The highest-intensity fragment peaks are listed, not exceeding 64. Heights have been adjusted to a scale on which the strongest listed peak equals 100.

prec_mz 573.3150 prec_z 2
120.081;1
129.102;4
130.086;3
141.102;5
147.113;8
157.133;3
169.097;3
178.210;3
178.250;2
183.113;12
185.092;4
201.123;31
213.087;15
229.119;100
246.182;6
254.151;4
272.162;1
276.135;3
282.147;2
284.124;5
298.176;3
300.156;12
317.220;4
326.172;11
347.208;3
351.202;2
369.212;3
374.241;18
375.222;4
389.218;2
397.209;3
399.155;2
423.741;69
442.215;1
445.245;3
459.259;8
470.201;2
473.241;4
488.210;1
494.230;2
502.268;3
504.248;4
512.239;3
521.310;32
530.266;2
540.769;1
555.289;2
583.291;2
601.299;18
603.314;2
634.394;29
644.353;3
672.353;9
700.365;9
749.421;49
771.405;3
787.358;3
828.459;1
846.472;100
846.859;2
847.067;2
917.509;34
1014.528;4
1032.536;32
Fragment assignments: 147.113 is y1 +K, 246.182 is y2 +V, 317.220 is y3 +A, 374.241 is y4 +G, 521.310 is y5 +F, 634.394 is y6 +I, 749.421 is y7 +D, 846.472 is y8 +P, 423.741 is y8(2+), 917.509 is y9 +A, 459.259 is y9(2+), 1032.536 is y10 +D, 229.119 is b2 +LD, 300.156 is b3 +A, 397.209 is b4 +P, 512.239 is b5 +D, 129.102 is y1-H2O, 130.086 is y1-NH3, 828.459 is y8-H2O, 1014.528 is y10-H2O, 282.147 is b3-H2O, 494.230 is b5-H2O, 201.123 is a2, 272.162 is a3, 369.212 is a4, 141.102 is AP-CO internal, 169.097 is AP internal, 185.092 is PD-CO internal, 213.087 is PD internal, 276.135 is FGA internal, 284.124 is DAP internal, 326.172 is PDI internal, 389.218 is IFGA internal, 399.155 is DAPD internal, 473.241 is PDIF internal, 530.266 is PDIFG internal, 601.299 is PDIFGA internal, 120.081 is F immonium
ID: LDAPDIFGAVK
Estimated confidence: 99%
Elemental formula: C53H84N12O16; Theoretical neutral mass: 1144.6128 Da; Explained intensity: 88%; Bonds covered: 10 of 10; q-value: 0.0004; Precursor neutral mass: 1144.615 Da; Stretches of unproven order: none

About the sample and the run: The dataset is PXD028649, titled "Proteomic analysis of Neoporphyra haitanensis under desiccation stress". Source organism: Pyropia haitanensis. The digest was prepared with trypsin. Measured on Orbitrap Fusion Lumos (HCD).